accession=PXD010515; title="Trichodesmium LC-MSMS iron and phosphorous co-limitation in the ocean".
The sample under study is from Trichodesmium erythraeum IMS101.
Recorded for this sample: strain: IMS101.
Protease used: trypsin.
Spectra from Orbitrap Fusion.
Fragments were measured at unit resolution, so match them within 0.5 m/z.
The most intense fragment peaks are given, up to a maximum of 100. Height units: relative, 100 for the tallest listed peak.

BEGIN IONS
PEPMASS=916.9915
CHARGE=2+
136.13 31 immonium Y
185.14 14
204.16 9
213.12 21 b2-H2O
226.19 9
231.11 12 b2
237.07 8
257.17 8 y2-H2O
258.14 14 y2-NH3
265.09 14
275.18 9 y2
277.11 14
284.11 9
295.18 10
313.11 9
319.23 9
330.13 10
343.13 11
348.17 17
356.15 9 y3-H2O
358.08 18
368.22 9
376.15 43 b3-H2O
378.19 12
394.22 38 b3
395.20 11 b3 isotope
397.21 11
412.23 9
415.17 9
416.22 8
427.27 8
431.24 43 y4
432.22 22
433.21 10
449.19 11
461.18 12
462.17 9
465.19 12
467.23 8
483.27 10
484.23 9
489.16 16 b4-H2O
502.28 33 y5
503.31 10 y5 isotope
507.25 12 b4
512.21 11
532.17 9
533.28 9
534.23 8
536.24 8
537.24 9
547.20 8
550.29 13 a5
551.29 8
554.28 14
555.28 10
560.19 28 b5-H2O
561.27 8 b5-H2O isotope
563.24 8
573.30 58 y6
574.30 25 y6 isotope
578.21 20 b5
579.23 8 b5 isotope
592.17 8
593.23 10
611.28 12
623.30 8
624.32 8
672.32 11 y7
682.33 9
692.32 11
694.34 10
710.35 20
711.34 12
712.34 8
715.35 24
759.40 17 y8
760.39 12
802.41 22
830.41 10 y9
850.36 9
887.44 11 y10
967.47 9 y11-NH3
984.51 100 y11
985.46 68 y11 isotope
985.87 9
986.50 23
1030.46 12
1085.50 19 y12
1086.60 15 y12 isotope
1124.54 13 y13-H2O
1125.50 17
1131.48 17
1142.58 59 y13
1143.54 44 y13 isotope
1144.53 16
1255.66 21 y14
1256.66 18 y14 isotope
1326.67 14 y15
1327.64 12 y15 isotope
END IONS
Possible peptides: {"ETYLALGTPGASVAAGVQK": 0.99}
Mods: none; Elemental formula: C81H133N21O27; Calculated monoisotopic mass: 1831.9680 Da; Bond coverage: 15 of 18; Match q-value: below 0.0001; From protein: Phycocyanin, beta subunit (Tery_5049, Q10UW7); Observed mass: 1831.968 Da